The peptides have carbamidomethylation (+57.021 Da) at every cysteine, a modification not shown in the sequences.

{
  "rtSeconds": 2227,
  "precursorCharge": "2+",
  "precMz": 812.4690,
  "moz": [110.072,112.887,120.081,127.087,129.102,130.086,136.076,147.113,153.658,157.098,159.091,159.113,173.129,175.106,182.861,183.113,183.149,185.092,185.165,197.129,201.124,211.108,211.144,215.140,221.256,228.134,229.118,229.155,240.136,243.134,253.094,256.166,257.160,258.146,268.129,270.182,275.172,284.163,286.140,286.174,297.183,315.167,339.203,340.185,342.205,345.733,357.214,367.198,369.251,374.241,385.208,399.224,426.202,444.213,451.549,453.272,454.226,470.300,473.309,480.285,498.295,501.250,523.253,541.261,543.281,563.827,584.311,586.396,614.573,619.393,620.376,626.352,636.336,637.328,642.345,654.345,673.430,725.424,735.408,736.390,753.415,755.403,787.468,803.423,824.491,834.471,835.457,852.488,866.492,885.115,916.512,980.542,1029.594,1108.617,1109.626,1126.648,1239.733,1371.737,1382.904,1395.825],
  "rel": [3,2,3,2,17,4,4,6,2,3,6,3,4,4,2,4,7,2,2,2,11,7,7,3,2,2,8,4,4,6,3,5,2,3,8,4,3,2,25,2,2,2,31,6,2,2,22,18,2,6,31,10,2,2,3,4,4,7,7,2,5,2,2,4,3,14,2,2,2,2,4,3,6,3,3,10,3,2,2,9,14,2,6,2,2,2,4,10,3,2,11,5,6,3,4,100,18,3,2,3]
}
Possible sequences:
1. EVGVIPIENSLVVQK 99%
Molecular formula: C73H126N18O23; Theoretical neutral mass: 1622.9243 Da; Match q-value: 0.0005; Protein match: Glutamate synthase [NADH] (GLT1, Q12680); Position in protein: 427-441; Protein's organism: Saccharomyces cerevisiae; Observed mass: 1622.923 Da; Order not fixed by the main ion series: E1-V2
Peak annotations:
| m/z | ion |
|---|---|
| 129.102 | y(1)-18 |
| 130.086 | y(1)-17 |
| 147.113 | y(1) |
| 157.098 | internal VG |
| 183.149 | internal IP-28 |
| 201.124 | a(2) |
| 211.108 | b(2)-18 |
| 211.144 | internal IP |
| 215.140 | internal IE-28 |
| 228.134 | internal VQ |
| 229.118 | b(2) |
| 243.134 | internal IE |
| 256.166 | internal VGV |
| 257.160 | y(2)-18 |
| 258.146 | a(3) |
| 268.129 | b(3)-18 |
| 270.182 | internal GVI |
| 275.172 | y(2) |
| 286.140 | b(3) |
| 315.167 | internal NSL |
| 340.185 | internal PIE |
| 357.214 | y(3)-17 |
| 367.198 | b(4)-18 |
| 369.251 | internal VGVI |
| 374.241 | y(3) |
| 385.208 | b(4) |
| 444.213 | internal IENS |
| 453.272 | internal IPIE |
| 470.300 | a(5) |
| 473.309 | y(4) |
| 480.285 | b(5)-18 |
| 498.295 | b(5) |
| 541.261 | internal PIENS |
| 563.827 | y(10)^2 |
| 586.396 | y(5) |
| 620.376 | y(11)^2 |
| 654.345 | internal PIENSL |
| 673.430 | y(6) |
| 787.468 | y(7) |
| 916.512 | y(8) |
| 1029.594 | y(9) |
| 1109.626 | y(10)-17 |
| 1126.648 | y(10) |
| 1239.733 | y(11) |
| 1395.825 | y(13) |

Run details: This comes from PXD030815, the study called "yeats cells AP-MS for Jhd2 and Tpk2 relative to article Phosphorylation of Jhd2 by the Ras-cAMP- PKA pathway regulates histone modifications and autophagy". organism=Saccharomyces cerevisiae. Recorded for this sample: material: affinity-purified protein complexes from cell lysate; medium: YPD rich medium; time: grown to OD600 1.0; extract: anti-FLAG or IgG bead affinity purification, on-bead trypsin digest. Proteolysis: trypsin. Mass spectrometer: Q Exactive HF. Fragmentation method: HCD.